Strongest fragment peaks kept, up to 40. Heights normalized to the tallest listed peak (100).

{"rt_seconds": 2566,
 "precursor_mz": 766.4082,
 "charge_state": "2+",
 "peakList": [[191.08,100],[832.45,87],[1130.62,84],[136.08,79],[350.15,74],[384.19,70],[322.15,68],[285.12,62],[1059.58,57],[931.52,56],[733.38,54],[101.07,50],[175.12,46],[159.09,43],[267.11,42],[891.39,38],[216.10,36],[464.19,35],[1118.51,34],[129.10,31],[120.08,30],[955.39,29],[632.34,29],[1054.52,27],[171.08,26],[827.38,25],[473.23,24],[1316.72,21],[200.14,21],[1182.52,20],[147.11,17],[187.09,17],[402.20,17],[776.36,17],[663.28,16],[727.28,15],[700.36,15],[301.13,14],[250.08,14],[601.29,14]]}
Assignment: (cam)-ASSVAQVVTSLQER
Match confidence: likely
Neutral mass: 1530.802 Da
Fragment ions: a1 101.07, y1 175.12, b2 216.10, b3-H2O 285.12, b4-H2O 384.19, b4 402.20, b5 473.23, b6 601.29, y5 632.34, b7 700.36, y6 733.38, y7 832.45, y8 931.52, y9 1059.58, y10 1130.62, y12 1316.72

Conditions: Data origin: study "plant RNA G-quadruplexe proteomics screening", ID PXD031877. The sample material stems from Arabidopsis thaliana. Sample details: material: 7-day-old seedling lysate. Proteins were proteolysed with trypsin. Spectra were acquired on Q Exactive HF-X.